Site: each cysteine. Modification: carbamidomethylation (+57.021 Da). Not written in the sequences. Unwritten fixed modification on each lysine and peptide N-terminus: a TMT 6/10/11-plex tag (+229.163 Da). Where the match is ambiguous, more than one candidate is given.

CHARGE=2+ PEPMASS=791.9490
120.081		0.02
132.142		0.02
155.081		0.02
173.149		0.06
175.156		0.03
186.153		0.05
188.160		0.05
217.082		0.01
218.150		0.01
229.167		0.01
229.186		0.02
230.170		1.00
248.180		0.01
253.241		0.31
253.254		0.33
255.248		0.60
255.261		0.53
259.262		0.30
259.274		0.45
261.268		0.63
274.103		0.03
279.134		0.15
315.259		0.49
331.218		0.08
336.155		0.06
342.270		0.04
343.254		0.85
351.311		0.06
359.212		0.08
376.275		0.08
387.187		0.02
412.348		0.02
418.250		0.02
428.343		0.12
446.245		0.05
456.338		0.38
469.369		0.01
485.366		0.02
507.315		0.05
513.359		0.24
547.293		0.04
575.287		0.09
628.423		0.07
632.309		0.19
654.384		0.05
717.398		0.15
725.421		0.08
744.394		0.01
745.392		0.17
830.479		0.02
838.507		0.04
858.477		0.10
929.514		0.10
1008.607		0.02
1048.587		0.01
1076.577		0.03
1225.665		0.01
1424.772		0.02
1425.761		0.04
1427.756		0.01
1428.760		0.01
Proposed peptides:
1) ESEGIIAFMK - good, 90%
Modified residues: only the fixed ones; Elemental formula: C66[13C]8H121N13[15N]2O20S; Mass error: -0.5 ppm; Backbone bonds with an ion: 9 of 9; Source protein: Protein disulfide-isomerase (MGAL_10B042352, A0A8B6BL85); Protein positions: 132-141; Taxon: Mytilus galloprovincialis
Fragment annotation:
230.170 → whole tag
632.309 → b4+
745.392 → b5+
717.398 → a5+
929.514 → b7+
858.477 → b6+
575.287 → b3+
359.212 → b1+
725.421 → y4+
376.275 → y1+
331.218 → a1+
507.315 → y2+
654.384 → y3+
446.245 → b2+
547.293 → a3+
838.507 → y5+
1076.577 → b8+
418.250 → a2+
120.081 → imm F
1008.607 → y7+
830.479 → a6+
1048.587 → a8+

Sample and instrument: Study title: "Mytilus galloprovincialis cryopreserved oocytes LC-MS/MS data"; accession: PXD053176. The sample derives from Mytilus galloprovincialis. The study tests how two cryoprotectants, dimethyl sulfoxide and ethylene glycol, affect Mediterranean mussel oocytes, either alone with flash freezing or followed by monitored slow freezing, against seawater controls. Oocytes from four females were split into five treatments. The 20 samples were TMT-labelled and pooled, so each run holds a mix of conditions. Sample details: material: oocytes; multiplexed conditions: seawater control, DMSO 1.5 M, ethylene glycol 1.5 M, each cryoprotectant with flash freezing or monitored slow freezing; fraction: 5. Proteolysis: trypsin. MS used: LTQ Orbitrap Elite.